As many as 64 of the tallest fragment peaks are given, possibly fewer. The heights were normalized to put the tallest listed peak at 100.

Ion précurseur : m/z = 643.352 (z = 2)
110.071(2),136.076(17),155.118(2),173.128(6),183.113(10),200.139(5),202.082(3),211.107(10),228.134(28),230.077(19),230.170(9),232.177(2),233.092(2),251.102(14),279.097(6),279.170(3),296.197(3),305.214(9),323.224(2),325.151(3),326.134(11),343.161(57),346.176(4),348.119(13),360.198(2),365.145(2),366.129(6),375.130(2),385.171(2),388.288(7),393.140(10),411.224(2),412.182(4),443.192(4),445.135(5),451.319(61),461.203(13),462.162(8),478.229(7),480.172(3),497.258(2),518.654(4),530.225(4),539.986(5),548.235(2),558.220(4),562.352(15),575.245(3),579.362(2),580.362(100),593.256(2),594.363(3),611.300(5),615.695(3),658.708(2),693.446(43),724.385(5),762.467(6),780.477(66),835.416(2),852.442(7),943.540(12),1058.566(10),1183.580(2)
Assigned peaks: {"136.08": "immonium Y", "200.14": "a2", "202.08": "internal ND-CO", "211.11": "b2-NH3", "228.13": "b2", "230.08": "internal ND", "233.09": "internal YS-H2O", "251.10": "internal YS", "279.10": "internal DY", "305.21": "tag ion", "325.15": "b3-H2O", "326.13": "b3-NH3", "343.16": "b3", "348.12": "internal DYS-H2O", "366.13": "internal DYS", "393.14": "internal NDY", "451.32": "y1", "480.17": "internal NDYS", "562.35": "y2-H2O", "575.25": "b5-H2O", "580.36": "y2", "593.26": "b5", "693.45": "y3", "762.47": "y4-H2O", "780.48": "y4", "943.54": "y5", "1058.57": "y6"}
Likeliest peptide: LNDYSIEK(tmtpro) (near certain)
Elemental formula: C51[13C]7H93N11[15N]2O19; Cleavages seen: 6 of 7; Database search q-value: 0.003; Protein match: Titin (Ttn, A2ASS6); Organism: Mus musculus; Order not shown by the fragments: L1-N2

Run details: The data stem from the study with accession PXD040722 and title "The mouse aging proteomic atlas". The sample analysed here came from Mus musculus. Recorded for this sample: strain: C57BL/6J; genotype: wild type; mixed in run: ages 6, 15, 24 and 30 months. Digestion enzyme: trypsin. Acquired on Orbitrap Fusion Lumos.